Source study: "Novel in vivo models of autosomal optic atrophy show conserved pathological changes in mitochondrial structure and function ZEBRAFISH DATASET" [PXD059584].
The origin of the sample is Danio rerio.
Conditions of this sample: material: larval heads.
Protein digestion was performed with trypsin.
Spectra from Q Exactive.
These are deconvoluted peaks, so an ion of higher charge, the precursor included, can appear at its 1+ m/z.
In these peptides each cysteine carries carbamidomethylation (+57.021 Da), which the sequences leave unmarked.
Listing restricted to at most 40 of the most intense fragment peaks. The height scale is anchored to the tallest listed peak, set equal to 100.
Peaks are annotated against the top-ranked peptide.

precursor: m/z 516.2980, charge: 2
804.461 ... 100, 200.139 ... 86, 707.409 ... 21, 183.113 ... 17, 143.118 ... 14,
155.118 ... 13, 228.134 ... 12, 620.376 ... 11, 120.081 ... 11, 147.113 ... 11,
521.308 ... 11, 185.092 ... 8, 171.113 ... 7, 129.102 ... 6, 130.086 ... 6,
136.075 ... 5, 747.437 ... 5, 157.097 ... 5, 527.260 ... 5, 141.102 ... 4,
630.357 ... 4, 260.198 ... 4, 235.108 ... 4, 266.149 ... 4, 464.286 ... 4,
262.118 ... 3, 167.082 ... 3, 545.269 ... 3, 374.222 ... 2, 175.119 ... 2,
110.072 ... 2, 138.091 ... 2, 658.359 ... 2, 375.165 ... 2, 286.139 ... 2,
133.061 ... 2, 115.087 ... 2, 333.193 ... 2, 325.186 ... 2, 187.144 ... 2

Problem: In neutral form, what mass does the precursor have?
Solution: Taking the proton mass 1.00728 off the m/z and then multiplying by 2 gives 1030.581 Da.

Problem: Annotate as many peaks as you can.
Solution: imm F = 120.081 | y1-H2O = 129.102 | y1-NH3 = 130.086 | y1 = 147.113 | VG internal = 157.097 | PS-H2O internal = 167.082 | PS internal = 185.092 | a2 = 200.139 | b2 = 228.134 | y2 = 260.198 | GGF internal = 262.118 | b3 = 325.186 | y4 = 464.286 | y5 = 521.308 | PSVGGF internal = 545.269 | y6 = 620.376 | y7 = 707.409 | y8 = 804.461

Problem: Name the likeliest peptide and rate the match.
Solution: NLPSVGGFLK 99%

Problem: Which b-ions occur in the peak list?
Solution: b2 and b3.

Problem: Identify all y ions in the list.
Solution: y1, y2, y4, y5, y6, y7 and y8.